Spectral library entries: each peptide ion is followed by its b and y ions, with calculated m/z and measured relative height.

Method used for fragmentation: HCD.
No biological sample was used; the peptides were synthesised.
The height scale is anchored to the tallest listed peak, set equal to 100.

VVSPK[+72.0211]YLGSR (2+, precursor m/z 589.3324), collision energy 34
[
175.119 (43) (y1+);
199.144 (46) (b2+);
286.176 (14) (b3+);
319.172 (17) (y3+);
398.222 (5) (y6++);
432.257 (20) (y4+);
446.748 (87) (y7++);
490.264 (21) (y8++);
595.320 (55) (y5+);
795.436 (26) (y6+);
892.489 (75) (y7+);
979.521 (100) (y8+);
1078.589 (5) (y9+)
]

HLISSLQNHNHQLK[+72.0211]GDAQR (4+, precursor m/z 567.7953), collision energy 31
[
175.119 (24) (y1+);
251.150 (67) (b2+);
287.159 (2) (y7+++);
303.178 (6) (y2+);
344.186 (1) (b9+++);
364.234 (20) (b3+);
373.693 (10) (y6++);
374.215 (46) (y3+);
390.224 (4) (b7++);
451.266 (4) (b4+);
459.232 (2) (y11+++);
470.573 (26) (b12+++);
489.242 (15) (y4+);
494.265 (6) (y8++);
508.267 (1) (b13+++);
538.298 (7) (b5+);
546.263 (100) (y5+);
562.794 (1) (y9++);
572.797 (4) (b10++);
574.973 (1) (b14+++);
606.638 (1) (y15+++);
619.815 (10) (y10++);
635.649 (1) (y16+++);
641.326 (9) (b11++);
651.382 (16) (b6+);
673.344 (14) (y17+++);
688.345 (8) (y11++);
705.355 (5) (b12++);
745.366 (9) (y12++);
746.379 (62) (y6+);
761.897 (7) (b13++);
779.441 (3) (b7+);
809.396 (3) (y13++);
859.463 (20) (y7+);
861.955 (1) (b14++);
865.938 (3) (y14++);
893.484 (1) (b8+);
909.454 (1) (y15++);
952.970 (1) (y16++);
987.522 (5) (y8+);
1009.512 (2) (y17++)
]

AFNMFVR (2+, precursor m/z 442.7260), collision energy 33
[
175.119 (64) (y1+);
219.113 (12) (b2+);
274.187 (13) (y2+);
421.256 (18) (y3+);
552.296 (34) (y4+);
666.339 (100) (y5+);
813.408 (9) (y6+)
]

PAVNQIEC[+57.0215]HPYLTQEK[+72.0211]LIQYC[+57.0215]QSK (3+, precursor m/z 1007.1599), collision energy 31
[
147.113 (28) (y1+);
169.097 (100) (b2+);
234.145 (20) (y2+);
268.166 (43) (b3+);
362.203 (18) (y3+);
382.208 (84) (b4+);
510.267 (11) (b5+);
623.351 (4) (b6+);
926.440 (19) (y7+);
985.998 (20) (y15++);
1249.623 (7) (b20++);
1461.710 (11) (y23++);
1523.731 (29) (b13+)
]

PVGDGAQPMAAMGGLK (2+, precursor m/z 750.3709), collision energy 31
[
147.113 (100) (y1+);
197.128 (60) (b2+);
254.150 (8) (b3+);
260.197 (5) (y2+);
317.218 (2) (y3+);
369.177 (31) (b4+);
374.240 (19) (y4+);
389.701 (2) (y8++);
426.198 (3) (b5+);
438.228 (18) (y9++);
497.235 (31) (b6+);
505.280 (31) (y5+);
576.317 (39) (y6+);
625.294 (25) (b7+);
652.310 (29) (y14++);
875.448 (91) (y9+);
924.424 (6) (b10+);
995.461 (9) (b11+);
1003.506 (20) (y10+);
1074.543 (5) (y11+);
1131.565 (7) (y12+);
1303.613 (47) (y14+)
]

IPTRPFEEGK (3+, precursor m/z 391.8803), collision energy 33
[
147.113 (47) (y1+);
204.134 (100) (y2+);
211.144 (5) (b2+);
333.177 (19) (y3+);
353.674 (2) (y6++);
431.725 (5) (y7++);
462.219 (8) (y4+);
482.248 (60) (y8++);
530.775 (65) (y9++);
609.288 (4) (y5+);
706.341 (25) (y6+);
862.442 (8) (y7+);
963.489 (26) (y8+)
]

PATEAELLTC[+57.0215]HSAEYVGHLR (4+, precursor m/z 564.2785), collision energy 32
[
169.097 (5) (b2+);
175.119 (14) (y1+);
241.645 (1) (y4++);
270.145 (5) (b3+);
288.203 (1) (y2+);
291.180 (2) (y5++);
399.187 (1) (b4+);
425.262 (1) (y3+);
437.233 (1) (y7++);
470.225 (1) (b5+);
472.751 (1) (y8++);
477.226 (2) (y12+++);
482.283 (7) (y4+);
581.352 (2) (y5+);
584.797 (1) (y10++);
599.267 (100) (b6+);
612.290 (1) (b11++);
619.309 (1) (y16+++);
655.806 (1) (b12++);
656.304 (1) (b18+++);
664.812 (1) (y11++);
712.351 (36) (b7+);
715.336 (2) (y12++);
744.415 (3) (y6+);
755.846 (1) (b14++);
771.878 (1) (y13++);
837.377 (1) (b15++);
892.941 (1) (y15++);
928.460 (1) (y16++);
944.495 (1) (y8+);
992.981 (1) (y17++);
1031.527 (1) (y9+);
1168.586 (1) (y10+)
]

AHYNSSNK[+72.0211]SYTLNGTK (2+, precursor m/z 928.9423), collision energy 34
[
147.113 (10) (y1+);
209.103 (100) (b2+);
248.160 (7) (y2+);
305.182 (34) (y3+);
372.167 (34) (b3+);
486.210 (6) (b4+);
974.433 (12) (b8+);
1061.465 (5) (b9+);
1325.576 (4) (b11+)
]

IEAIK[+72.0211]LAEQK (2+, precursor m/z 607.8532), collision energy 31
[
147.113 (32) (y1+);
243.134 (100) (b2+);
275.171 (30) (y2+);
314.171 (68) (b3+);
394.729 (8) (y6++);
404.214 (21) (y3+);
427.255 (15) (b4+);
451.271 (7) (y7++);
470.771 (1) (b8++);
475.251 (32) (y4+);
486.790 (5) (y8++);
534.800 (2) (b9++);
588.335 (44) (y5+);
627.371 (13) (b5+);
740.455 (5) (b6+);
788.451 (56) (y6+);
811.492 (1) (b7+);
901.535 (23) (y7+);
940.535 (1) (b8+);
972.572 (70) (y8+);
1101.615 (20) (y9+)
]

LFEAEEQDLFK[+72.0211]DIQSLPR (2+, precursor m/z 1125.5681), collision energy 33
[
175.119 (26) (y1+);
261.160 (54) (b2+);
272.172 (73) (y2+);
385.256 (19) (y3+);
390.202 (27) (b3+);
461.239 (10) (b4+);
472.288 (38) (y4+);
590.282 (7) (b5+);
600.346 (40) (y5+);
713.430 (70) (y6+);
828.457 (67) (y7+);
962.410 (9) (b8+);
1028.573 (82) (y8+);
1175.642 (100) (y9+);
1288.726 (57) (y10+);
1403.753 (72) (y11+);
1531.812 (38) (y12+);
1660.854 (34) (y13+);
1789.897 (25) (y14+);
1860.934 (11) (y15+)
]

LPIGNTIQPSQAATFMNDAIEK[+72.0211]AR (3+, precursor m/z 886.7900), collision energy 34
[
175.119 (45) (y1+);
211.144 (14) (b2+);
246.156 (21) (y2+);
446.272 (34) (y3+);
495.293 (10) (b5+);
575.315 (60) (y4+);
596.340 (18) (b6+);
688.399 (33) (y5+);
709.424 (20) (b7+);
759.436 (70) (y6+);
837.483 (100) (b8+);
874.463 (35) (y7+);
988.506 (91) (y8+);
1021.568 (13) (b10+);
1119.546 (74) (y9+);
1149.626 (6) (b11+);
1220.663 (6) (b12+);
1266.615 (40) (y10+);
1367.662 (41) (y11+);
1438.699 (14) (y12+);
1509.737 (8) (y13+)
]

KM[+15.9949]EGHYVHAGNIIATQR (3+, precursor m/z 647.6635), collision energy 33
[
175.119 (22) (y1+);
404.225 (9) (y3+);
475.262 (44) (y4+);
499.729 (21) (b8++);
535.248 (7) (b9++);
540.799 (37) (y10++);
588.346 (69) (y5+);
620.780 (19) (b11++);
677.322 (9) (b12++);
701.430 (26) (y6+);
768.905 (16) (y14++);
815.473 (16) (y7+);
833.426 (17) (y15++);
861.392 (24) (b7+);
872.495 (100) (y8+);
906.944 (19) (y16++);
943.532 (85) (y9+);
1080.591 (56) (y10+);
1179.659 (10) (y11+);
1342.723 (10) (y12+)
]